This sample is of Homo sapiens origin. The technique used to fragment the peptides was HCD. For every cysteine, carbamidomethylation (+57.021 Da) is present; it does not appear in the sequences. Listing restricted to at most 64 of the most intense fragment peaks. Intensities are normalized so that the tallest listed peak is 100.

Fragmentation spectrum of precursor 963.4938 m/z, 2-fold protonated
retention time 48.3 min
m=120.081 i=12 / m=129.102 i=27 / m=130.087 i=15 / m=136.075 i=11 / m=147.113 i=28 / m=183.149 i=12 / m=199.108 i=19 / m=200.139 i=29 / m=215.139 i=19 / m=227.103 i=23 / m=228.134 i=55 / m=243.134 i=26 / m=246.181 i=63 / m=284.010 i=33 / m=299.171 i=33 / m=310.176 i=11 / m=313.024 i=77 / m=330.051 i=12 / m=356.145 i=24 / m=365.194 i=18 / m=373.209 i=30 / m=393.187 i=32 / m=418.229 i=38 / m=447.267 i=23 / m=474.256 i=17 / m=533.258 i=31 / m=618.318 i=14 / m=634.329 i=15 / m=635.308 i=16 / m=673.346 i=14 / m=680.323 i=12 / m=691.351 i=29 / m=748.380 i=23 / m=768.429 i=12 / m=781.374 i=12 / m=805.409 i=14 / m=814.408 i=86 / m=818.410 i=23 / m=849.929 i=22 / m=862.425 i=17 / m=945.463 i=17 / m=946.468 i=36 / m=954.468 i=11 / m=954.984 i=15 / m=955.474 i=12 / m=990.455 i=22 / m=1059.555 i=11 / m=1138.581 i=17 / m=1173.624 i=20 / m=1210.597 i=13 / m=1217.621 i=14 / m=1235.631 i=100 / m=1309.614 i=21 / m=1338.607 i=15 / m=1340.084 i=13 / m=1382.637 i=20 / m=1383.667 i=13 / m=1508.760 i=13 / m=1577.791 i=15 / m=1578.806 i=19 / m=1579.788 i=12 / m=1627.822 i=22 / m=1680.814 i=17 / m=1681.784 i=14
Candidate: NLAPGTHPPFLTFN[+0.9840]GDVK (confidence 99%)
Chemical formula: C89H132N22O26 | Monoisotopic mass: 1924.9683 Da | Taxon: Homo sapiens | Neutral mass: 1924.973 Da | Order taken from the database: N1-L2, P4-H7, P9-L11, G15-D16
Peak annotations:
mz,ion
147.11,y1
246.18,y2
418.23,y4
533.26,y5
680.32,y6
781.37,y7
1138.58,y10
1235.63,y11
618.32,y11 2+
1627.82,y15
814.41,y15 2+
849.93,y16 2+
228.13,b2
299.17,b3
691.35,b7
1508.76,b14
1680.81,b16
129.10,y1-H2O
130.09,y1-NH3
1217.62,y11-H2O
805.41,y15-H2O 2+
673.35,b7-H2O
200.14,a2
954.98,prec-NH3 2+
215.14,int. LT
393.19,int. PGTH
120.08,imm. F